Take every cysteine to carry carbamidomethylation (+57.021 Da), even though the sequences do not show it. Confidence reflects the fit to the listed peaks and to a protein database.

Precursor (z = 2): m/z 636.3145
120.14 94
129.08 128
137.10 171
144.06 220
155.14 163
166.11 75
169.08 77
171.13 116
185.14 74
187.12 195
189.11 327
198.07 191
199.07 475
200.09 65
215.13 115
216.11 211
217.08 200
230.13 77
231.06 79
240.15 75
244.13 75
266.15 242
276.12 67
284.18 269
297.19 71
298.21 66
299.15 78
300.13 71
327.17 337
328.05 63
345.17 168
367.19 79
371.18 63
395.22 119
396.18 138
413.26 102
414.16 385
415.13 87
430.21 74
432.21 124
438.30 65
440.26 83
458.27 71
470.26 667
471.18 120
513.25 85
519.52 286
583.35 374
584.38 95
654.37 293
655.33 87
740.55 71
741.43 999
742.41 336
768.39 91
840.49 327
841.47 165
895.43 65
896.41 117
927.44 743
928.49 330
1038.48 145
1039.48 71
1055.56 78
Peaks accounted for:
ion	m/z
y1	155.14
y2	284.18
y3	413.26
y4	470.26
y5	583.35
y6	654.37
y7	741.43
y7(2+)	371.18
y8	840.49
y9	927.44
y10	1055.56
b2	217.08
b3	345.17
b4	432.21
y1-18	137.10
y2-18	266.15
y3-18	395.22
y3-17	396.18
y10-17	1038.48
b2-18	199.07
b3-18	327.17
b4-18	414.16
b5-18	513.25
a2	189.11
y4 iso1	471.18
y5 iso1	584.38
y6 iso1	655.33
y7 iso1	742.41
y9 iso1	928.49
y10-17 iso1	1039.48
Matches:
1. DTQSVSAIGEEK(+8.01): 99%
Formula: C45[13C]6H86N12[15N]2O23 | Monoisotopic mass: 1270.6132 Da | Precursor mass error: +1.0 ppm | Share of listed intensity explained: 69% | Species: Homo sapiens | Observed mass: 1270.614 Da | Order not fixed by the main ion series: D1-T2

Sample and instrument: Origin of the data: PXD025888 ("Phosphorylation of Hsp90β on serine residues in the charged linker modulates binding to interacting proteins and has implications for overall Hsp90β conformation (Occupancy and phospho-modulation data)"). The sample comes from Homo sapiens. Data acquired on Orbitrap Fusion. Fragment m/z values are accurate only to about 0.5.